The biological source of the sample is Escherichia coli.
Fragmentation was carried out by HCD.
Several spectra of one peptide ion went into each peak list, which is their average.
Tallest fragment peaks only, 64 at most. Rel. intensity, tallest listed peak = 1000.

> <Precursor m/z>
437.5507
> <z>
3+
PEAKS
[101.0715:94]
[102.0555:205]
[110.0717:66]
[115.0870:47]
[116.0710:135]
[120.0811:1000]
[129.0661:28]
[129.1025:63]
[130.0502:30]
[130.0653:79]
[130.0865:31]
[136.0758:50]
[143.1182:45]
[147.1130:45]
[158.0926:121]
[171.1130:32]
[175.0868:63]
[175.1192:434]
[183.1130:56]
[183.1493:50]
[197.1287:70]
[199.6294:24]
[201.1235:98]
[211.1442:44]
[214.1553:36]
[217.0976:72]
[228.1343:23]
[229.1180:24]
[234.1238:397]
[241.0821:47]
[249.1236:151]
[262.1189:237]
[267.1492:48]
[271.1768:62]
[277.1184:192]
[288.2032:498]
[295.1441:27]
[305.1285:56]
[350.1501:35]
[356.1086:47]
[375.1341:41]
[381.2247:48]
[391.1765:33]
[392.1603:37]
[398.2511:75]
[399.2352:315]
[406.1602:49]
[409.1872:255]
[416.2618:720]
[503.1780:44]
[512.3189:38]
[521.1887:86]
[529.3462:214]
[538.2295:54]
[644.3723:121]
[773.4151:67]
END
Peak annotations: 120.0811 = imm(F) | 416.2618 = y3+ | 288.2032 = y2+ | 175.1192 = y1+ | 234.1238 = a2+ | 399.2352 = y3-NH3+ | 409.1872 = b3+ | 262.1189 = b2+ | 529.3462 = y4+ | 102.0555 = imm(E) | 277.1184 = int. FE | 249.1236 = int. FE-CO | 644.3723 = y5+ | 158.0926 = y1-NH3+ | 201.1235 = int. DL-CO | 101.0715 = imm(Q) | 521.1887 = int. FEED | 398.2511 = y3-H2O+ | 773.4151 = y6+ | 271.1768 = y2-NH3+ | 538.2295 = b4+ | 406.1602 = int. FEE | 267.1492 = int. FF-CO | 512.3189 = y4-NH3+ | 392.1603 = b3-NH3+ | 391.1765 = b3-H2O+ | 295.1441 = int. FF | 229.1180 = int. DL
Suggested sequence: NFFEEDLQIR
Reliability: confident
Mods: none
Formula: C59H87N15O19
Theoretical neutral mass: 1309.6303 Da
Explained intensity: 80%
Backbone bonds with an ion: 8 of 9
Protein's organism: Escherichia coli
Order not shown by the fragments: N1-F2